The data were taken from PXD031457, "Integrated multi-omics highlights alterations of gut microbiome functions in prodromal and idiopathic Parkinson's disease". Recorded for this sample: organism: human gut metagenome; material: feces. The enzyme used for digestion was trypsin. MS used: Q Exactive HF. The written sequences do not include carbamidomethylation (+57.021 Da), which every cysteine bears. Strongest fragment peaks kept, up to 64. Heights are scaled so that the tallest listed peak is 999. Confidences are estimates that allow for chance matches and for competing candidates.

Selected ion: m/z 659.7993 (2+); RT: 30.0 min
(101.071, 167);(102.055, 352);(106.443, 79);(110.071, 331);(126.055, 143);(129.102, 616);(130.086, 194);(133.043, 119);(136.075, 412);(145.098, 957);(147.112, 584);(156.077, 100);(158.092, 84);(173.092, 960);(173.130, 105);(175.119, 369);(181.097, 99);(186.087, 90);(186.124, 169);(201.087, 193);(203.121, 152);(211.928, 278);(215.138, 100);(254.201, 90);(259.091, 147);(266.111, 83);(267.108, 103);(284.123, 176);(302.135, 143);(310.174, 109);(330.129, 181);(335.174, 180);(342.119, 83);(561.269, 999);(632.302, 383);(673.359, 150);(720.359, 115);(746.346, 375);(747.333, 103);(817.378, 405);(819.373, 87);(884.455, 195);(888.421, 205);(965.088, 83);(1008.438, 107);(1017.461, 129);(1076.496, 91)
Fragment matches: y1 +K (147.112); y3 +GM (335.174); y5 +PE (561.269); y6 +A (632.302); y7 +N (746.346); y8 +A (817.378); y9 +A (888.421); y10 +E (1017.461); b2 +TA (173.092); b3 +E (302.135); y1-H2O (129.102); y1-NH3 (130.086); b3-H2O (284.123); a2 (145.098); int AN-CO (158.092); int AN (186.087); int AE (201.087); int EE (259.091); int AEE (330.129); E immonium (102.055)
Top candidate: TAEEAANAPEGMK [99%]
PTMs: none | Mass error: -2.3 ppm | Matched intensity: 65% | Bond coverage: 9 of 12 | Termini: one end was not made by the enzyme | Residues whose order the peaks leave open: T1-A2, P9-E10, G11-M12